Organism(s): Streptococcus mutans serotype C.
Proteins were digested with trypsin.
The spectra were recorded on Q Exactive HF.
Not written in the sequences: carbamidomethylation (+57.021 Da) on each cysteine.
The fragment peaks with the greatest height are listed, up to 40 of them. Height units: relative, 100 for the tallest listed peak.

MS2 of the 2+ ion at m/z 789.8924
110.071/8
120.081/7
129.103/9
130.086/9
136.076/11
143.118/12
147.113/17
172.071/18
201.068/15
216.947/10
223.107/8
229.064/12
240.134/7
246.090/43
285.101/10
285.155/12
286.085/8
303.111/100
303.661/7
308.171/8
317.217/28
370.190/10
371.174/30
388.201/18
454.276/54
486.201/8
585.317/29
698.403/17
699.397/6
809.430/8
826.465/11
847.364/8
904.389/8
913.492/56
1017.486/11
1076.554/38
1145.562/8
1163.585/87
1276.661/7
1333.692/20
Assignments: 303.111 b3, 1163.585 y10, 913.492 y8, 454.276 y4, 246.090 b2, 1076.554 y9, 585.317 y5, 317.217 y3, 1333.692 y12, 172.071 NG internal, 147.113 y1, 698.403 y6, 285.155 NGL internal, 229.064 b2-NH3, 136.076 immonium Y, 826.465 y7, 285.101 b3-H2O, 130.086 y1-NH3, 129.103 y1-H2O, 809.430 y7-NH3, 308.171 HGL internal, 286.085 b3-NH3, 110.071 immonium H, 486.201 b5-NH3, 1276.661 y11
Leading candidate: MNGLSYSQLMHGLK
How sure: confident, 99%
Modifications: none; Theoretical neutral mass: 1577.7694 Da; Share of listed intensity explained: 79%; Protein match: Large ribosomal subunit protein bL20 (rplT, Q8DV20); Location: 71-84; Protein's organism: Streptococcus mutans; Order not fixed by the main ion series: M1-N2, G12-L13